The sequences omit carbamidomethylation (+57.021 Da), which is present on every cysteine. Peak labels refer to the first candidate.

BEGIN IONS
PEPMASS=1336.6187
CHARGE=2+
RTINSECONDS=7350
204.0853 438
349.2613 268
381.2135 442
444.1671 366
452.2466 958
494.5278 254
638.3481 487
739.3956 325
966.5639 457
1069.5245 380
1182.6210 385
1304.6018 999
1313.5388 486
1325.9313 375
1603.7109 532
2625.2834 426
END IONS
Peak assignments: 381.2135 (y3), 452.2466 (y4), 638.3481 (y6), 739.3956 (y7), 1069.5245 (y10), 1182.6210 (y11), 444.1671 (b4), 1603.7109 (b14), 1313.5388 (b12-CH4SO)
Match: ADQEIGM[Oxidation]YSHDNIICGITSVAFSK
Confidence: 0.90
Next best: none
Modifications: oxidation on M7 | Elemental formula: C114H178N30O40S2 | Theoretical neutral mass: 2671.2258 Da | Precursor error: -1.1 ppm | Protein: Guanine nucleotide-binding protein subunit beta (MEDL_43273, A0A8S3TNI9)

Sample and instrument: Taxon: Mytilus edulis. The sample was digested using trypsin. Mass spectrometer used: Q Exactive.